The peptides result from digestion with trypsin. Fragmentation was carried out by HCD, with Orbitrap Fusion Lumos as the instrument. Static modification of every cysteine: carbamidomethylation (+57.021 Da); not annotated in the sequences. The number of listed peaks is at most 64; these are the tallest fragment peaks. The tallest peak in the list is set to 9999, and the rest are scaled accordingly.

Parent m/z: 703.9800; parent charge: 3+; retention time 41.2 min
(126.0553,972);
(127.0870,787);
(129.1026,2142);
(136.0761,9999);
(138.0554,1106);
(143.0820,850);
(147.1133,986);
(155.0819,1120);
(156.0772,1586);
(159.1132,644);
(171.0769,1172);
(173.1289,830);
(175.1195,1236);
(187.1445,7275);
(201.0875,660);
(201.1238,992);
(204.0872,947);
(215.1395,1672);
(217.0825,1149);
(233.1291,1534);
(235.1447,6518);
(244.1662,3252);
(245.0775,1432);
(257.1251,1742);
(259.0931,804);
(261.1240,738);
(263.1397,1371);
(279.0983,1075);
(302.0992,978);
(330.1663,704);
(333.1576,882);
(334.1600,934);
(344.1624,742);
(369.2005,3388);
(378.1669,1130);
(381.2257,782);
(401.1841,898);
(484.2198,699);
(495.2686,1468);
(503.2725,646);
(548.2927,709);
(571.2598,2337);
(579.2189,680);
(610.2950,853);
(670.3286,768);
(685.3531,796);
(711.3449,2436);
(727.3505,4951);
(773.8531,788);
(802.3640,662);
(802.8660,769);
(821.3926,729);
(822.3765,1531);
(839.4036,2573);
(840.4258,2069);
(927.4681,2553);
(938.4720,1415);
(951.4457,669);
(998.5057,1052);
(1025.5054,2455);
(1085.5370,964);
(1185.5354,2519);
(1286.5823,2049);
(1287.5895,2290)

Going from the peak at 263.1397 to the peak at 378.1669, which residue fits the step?
The step is 115.0272; aspartate (D) has residue mass 115.0269 and matches it.

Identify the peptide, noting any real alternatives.
VYDEGPYTCSVQTDNHPK, 0.99

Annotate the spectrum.
127.09: GP-CO internal
129.10: y1-H2O
136.08: Y immonium
147.11: y1
155.08: GP internal
217.08: TD internal
233.13: PY-CO internal
235.14: a2
244.17: y2
245.08: DE internal
261.12: PY internal
263.14: b2
279.10: YD internal
302.10: DEG internal
378.17: b3
381.23: y3
495.27: y4
610.30: y5
711.34: y6
773.85: y13(2+)
802.36: y14(2+)
802.87: y14(2+) isotope
821.39: y7-H2O
822.38: y7-NH3
839.40: y7
938.47: y8
1025.51: y9
1185.54: y10
1286.58: y11
1287.59: y11 isotope